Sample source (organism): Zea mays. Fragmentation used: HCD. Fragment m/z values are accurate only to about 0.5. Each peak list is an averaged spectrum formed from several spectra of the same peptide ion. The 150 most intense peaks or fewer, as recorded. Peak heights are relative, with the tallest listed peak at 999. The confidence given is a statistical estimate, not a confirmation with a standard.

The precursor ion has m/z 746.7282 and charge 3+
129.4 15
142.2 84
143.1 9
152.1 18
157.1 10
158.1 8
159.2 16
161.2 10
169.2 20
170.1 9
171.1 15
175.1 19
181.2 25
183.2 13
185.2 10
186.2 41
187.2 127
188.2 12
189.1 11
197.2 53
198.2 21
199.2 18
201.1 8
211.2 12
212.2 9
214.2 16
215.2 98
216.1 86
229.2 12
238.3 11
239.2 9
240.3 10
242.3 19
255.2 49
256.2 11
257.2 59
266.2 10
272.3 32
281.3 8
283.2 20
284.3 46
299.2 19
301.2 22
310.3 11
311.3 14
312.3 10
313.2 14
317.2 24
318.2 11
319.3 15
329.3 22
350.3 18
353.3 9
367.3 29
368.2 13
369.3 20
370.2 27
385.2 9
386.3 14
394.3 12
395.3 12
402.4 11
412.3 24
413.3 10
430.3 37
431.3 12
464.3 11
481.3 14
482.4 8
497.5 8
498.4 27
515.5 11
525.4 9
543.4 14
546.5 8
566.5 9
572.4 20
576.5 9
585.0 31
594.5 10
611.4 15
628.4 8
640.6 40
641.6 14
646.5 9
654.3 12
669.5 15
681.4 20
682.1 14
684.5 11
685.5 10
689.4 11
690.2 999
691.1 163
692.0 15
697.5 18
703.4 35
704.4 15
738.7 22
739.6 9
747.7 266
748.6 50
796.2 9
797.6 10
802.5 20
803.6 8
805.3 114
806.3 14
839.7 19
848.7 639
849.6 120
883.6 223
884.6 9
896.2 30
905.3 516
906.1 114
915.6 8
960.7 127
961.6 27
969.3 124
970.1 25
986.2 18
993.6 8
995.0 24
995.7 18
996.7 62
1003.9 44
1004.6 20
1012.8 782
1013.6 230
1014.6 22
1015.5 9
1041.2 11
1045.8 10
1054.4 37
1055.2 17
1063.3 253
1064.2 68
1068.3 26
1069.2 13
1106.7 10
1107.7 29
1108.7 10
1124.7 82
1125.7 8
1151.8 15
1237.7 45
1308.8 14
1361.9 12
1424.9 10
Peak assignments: 572.4 is y4 | 703.4 is y5 +M | 585.0 is y9(2+) | 690.2 is y11(2+) +PI | 805.3 is y13(2+) +DD | 848.7 is y14(2+) +S | 905.3 is y15(2+) +L | 969.3 is y16(2+) +Q | 1063.3 is y18(2+) +TS | 215.2 is b2 +IT | 430.3 is b4 +SQ | 255.2 is y2-NH3 | 197.2 is b2-H2O | 284.3 is b3-H2O | 412.3 is b4-H2O | 187.2 is a2 | 1012.8 is y17(2+) or y8 | 431.3 is b4+i | 704.4 is y5+i
Putative IDs:
* ITSQLSDDPIRPLVMWNPR	0.99
Molecular formula: C99H160N28O29S
Theoretical neutral mass: 2237.1627 Da
Matched intensity: 53%
Cleavages seen: 10 of 18